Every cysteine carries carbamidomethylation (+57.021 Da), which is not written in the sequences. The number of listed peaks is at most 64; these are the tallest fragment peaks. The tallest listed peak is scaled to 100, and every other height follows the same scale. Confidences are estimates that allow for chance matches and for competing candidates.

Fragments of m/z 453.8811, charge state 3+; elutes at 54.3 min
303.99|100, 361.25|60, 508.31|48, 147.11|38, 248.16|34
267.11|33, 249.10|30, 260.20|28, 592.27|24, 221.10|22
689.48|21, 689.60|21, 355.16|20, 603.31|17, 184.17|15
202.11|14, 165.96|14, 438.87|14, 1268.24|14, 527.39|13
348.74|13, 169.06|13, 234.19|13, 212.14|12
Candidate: EHPDIM[+15.9949]EMLTK
Estimated probability: 95%
Mods: oxidation on M6
Mass error: +0.3 ppm
Bonds covered: 5 of 10
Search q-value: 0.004
From protein: Guanylate cyclase activator 1C (guca1c, Q8UUX9)
Residues the ladder does not order: E1-H2, P3-I5, M6-M8
Marked peaks: 147.11: y1; 248.16: y2; 361.25: y3; 267.11: b2; 592.27: b5; 603.31: y5-H2O; 249.10: b2-H2O

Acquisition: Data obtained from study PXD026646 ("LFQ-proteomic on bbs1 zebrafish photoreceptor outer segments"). The sample was prepared from Danio rerio. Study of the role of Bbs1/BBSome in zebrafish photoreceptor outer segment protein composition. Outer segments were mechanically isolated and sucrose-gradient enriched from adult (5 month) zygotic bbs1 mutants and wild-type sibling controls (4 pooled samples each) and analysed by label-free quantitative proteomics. The sample: material: photoreceptor outer segments (retina); genotype: wild type sibling; time: adult, 5 months; extract: sucrose gradient enriched outer segments. Cleavage enzyme: trypsin. These are HCD spectra acquired on Q Exactive HF.